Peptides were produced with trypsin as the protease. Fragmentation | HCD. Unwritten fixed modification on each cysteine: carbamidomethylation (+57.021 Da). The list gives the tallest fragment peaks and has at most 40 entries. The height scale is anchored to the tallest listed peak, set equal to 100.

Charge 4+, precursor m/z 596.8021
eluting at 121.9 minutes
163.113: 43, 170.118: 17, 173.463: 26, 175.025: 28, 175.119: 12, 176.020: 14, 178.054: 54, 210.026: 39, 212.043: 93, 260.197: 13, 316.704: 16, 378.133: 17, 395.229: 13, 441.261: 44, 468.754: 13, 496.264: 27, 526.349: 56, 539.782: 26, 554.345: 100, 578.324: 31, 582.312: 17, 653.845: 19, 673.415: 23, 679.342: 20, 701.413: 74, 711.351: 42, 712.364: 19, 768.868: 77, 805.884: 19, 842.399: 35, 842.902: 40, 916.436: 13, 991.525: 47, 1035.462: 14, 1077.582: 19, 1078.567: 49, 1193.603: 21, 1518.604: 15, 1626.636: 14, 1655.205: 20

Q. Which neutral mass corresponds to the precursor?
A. M = (m/z − 1.00728) × 4 = 2383.179 Da.

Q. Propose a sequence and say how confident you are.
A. RGIGGIFFDDLDSPSKEEVFR, 99%

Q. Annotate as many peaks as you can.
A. 175.119 y1; 679.342 y5; 991.525 y8; 496.264 y8(2+); 1078.567 y9; 539.782 y9(2+); 1193.603 y10; 653.845 y11(2+); 711.351 y12(2+); 768.868 y13(2+); 842.399 y14(2+); 441.261 b5; 554.345 b6; 701.413 b7; 526.349 a6; 673.415 a7; 378.133 int(FDD); 842.902 y14(2+)+i

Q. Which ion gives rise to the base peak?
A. The ion b6 gives the peak at m/z 554.345; it corresponds to the first 6 residues (RGIGGI), charge 1+.

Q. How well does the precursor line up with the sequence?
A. Calculated m/z: 596.8025; error: -0.6 ppm.

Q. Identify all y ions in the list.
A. y1, y5, y8, y9, y10, y11, y12, y13 and y14.

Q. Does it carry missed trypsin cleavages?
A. 2, after R1 and K16.